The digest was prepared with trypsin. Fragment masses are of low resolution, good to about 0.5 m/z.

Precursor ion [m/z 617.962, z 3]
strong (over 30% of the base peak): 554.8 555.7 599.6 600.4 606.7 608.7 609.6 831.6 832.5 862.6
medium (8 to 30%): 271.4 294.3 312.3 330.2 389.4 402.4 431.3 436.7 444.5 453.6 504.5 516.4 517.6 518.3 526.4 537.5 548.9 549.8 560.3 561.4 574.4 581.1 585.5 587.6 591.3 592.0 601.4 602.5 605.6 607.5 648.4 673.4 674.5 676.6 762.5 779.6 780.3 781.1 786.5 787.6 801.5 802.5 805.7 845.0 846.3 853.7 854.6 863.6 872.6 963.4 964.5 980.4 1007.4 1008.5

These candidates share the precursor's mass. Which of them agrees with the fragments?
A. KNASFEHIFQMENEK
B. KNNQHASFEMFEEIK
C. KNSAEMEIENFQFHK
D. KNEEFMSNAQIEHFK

Choice D, KNEEFMSNAQIEHFK. Per candidate, the matched b and y ions number 6 for A, 6 for B, 6 for C and 17 for D.

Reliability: 0.99
Annotation: y2 = 294.3, y3 = 431.3, b9 2+ = 526.4, y9 2+ or y13 3+ = 537.5, y4 = 560.3, y4 isotope = 561.4, b5 = 648.4, y5 = 673.4, y5 isotope = 674.5, y11 2+ = 676.6, y6 = 801.5, y6 isotope = 802.5, y13 2+ = 805.7, y14 2+ = 862.6, y7 = 872.6, b8 = 980.4